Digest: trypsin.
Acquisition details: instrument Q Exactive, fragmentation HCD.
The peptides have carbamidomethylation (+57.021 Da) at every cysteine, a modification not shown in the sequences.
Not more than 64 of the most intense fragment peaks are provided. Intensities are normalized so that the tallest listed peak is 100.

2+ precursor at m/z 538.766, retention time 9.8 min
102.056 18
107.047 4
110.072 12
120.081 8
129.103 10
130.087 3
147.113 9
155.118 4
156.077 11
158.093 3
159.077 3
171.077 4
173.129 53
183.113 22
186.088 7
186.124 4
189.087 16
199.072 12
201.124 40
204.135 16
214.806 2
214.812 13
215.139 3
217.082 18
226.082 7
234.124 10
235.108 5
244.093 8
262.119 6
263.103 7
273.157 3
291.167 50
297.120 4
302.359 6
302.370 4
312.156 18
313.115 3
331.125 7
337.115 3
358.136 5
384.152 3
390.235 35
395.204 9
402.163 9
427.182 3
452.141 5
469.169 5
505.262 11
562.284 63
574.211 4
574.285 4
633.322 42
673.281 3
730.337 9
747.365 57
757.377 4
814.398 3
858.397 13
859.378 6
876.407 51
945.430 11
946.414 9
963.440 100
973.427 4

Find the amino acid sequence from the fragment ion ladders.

Precursor (2+) at m/z 538.766: neutral mass 1075.517 Da.

y series from the C-terminal end, starting value H2O + H+ (19.018):
y1 147.113: +128.095 = K
y2 204.135: +57.022 = G
y3 291.167: +87.032 = S
y4 390.235: +99.068 = V
y5 505.262: +115.027 = D
y6 562.284: +57.022 = G
y7 633.322: +71.038 = A
y8 747.365: +114.043 = N
y9 876.407: +129.042 = E
y10 963.440: +87.033 = S
Going from the last y ion to the whole peptide (MH+): 113.08 = L/I

Matched peptide: ISENAGDVSGK. Calculated mass: 1075.515 Da. The steps do not tell L from I, so the letters chosen there are not shown by the ladders.

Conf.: very high, 99%
What each peak is:
immonium E: 102.056
y1-18: 129.103
y1-17: 130.087
y1: 147.113
internal NA-28: 158.093
a2: 173.129
b2-18: 183.113
internal NA: 186.088
y2-18: 186.124
internal SE-28: 189.087
internal SE-18: 199.072
b2: 201.124
y2: 204.135
internal SE: 217.082
internal EN-18: 226.082
internal EN: 244.093
y3-18: 273.157
y3: 291.167
b3-18: 312.156
internal SEN-18: 313.115
internal SEN: 331.125
internal NAGD: 358.136
y4: 390.235
internal SENA: 402.163
b4-17: 427.182
y5: 505.262
y6: 562.284
y7: 633.322
y8-17: 730.337
y8: 747.365
y9-18: 858.397
y9-17: 859.378
y9: 876.407
y10-18: 945.430
y10-17: 946.414
y10: 963.440